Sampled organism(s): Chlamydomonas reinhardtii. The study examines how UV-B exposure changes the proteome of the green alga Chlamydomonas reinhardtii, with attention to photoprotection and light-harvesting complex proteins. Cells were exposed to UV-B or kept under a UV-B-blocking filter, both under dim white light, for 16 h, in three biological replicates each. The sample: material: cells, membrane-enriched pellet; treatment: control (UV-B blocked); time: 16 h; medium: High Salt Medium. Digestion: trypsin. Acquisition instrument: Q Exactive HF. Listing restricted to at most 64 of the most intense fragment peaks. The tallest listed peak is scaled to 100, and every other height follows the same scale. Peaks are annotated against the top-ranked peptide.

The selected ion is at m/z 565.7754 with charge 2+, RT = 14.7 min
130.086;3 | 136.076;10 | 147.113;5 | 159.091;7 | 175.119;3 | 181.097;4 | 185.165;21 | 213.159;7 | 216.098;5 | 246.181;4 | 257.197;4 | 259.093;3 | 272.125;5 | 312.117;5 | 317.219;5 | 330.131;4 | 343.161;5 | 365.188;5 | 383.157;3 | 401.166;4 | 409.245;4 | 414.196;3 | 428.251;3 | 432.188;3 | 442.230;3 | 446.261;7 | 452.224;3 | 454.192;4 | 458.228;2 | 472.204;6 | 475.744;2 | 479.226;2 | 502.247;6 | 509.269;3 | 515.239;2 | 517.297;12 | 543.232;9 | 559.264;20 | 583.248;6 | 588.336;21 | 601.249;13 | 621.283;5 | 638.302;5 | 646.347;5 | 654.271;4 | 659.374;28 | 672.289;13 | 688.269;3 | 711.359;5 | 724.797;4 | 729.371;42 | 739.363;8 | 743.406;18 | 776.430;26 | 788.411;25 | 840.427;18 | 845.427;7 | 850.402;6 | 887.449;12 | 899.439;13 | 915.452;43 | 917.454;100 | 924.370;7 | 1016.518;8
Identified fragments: 147.113 is y1; 365.188 is y3; 502.247 is y4; 559.264 is y5; 729.371 is y7; 915.452 is y8; 458.228 is y8²⁺; 216.098 is b2; 130.086 is y1-NH3; 711.359 is y7-H2O; 159.091 is immonium W
Putative peptide: TNWGIGHSMK - 99%
Formula: C49H75N15O14S
Calculated mass: 1129.5339 Da
Mass error: +2.1 ppm
Explained intensity: 22%
Backbone bonds with an ion: 6 of 9
Species: Chlamydomonas reinhardtii
Neutral mass: 1129.536 Da
Residues the ladder does not order: T1-N2, G4-I5, S8-M9